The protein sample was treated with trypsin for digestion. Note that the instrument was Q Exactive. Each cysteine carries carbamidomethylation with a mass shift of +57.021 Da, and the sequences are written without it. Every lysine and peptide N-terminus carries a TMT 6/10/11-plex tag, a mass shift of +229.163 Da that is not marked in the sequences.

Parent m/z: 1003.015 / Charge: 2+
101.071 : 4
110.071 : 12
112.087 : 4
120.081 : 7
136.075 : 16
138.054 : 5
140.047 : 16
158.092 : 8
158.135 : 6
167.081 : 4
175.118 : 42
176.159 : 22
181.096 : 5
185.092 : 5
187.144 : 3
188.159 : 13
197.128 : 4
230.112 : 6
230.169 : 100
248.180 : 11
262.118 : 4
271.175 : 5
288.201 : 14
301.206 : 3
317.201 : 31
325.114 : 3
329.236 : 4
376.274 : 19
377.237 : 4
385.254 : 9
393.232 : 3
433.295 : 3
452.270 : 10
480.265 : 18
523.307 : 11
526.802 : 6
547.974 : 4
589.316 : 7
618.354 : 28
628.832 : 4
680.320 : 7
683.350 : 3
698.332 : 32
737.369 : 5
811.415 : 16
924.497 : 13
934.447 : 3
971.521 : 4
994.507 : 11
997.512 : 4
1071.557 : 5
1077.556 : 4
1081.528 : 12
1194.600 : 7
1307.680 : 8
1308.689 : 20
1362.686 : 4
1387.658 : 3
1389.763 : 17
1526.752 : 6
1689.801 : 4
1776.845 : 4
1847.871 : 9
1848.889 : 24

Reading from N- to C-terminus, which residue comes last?
Arginine (R).

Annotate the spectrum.
175.118 y1 | 288.201 y2 | 618.354 y5 | 934.447 y8 | 1081.528 y9 | 1194.600 y10 | 1307.680 y11 | 317.201 b1 | 480.265 b2 | 698.332 b3 | 811.415 b4 | 924.497 b5 | 1071.557 b6 | 1387.658 b9 | 158.092 y1-NH3 | 271.175 y2-NH3 | 680.320 b3-H2O | 452.270 a2 | 994.507 parent-NH3^2+ | 230.112 int(TQ) | 262.118 int(FN) | 101.071 imm Q | 112.087 imm R-NH3 | 120.081 imm F | 136.075 imm Y | 230.169 tag ion

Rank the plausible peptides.
1. SYW[Dioxidation]LIFNSDTQTIR | good, 90%

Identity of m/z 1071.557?
The identity of the m/z 1071.557 peak is b6: the first 6 residues (SYWLIF), charge 1+.

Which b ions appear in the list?
b1, b2, b3, b4, b5, b6 and b9.

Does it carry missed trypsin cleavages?
Missed sites: 0.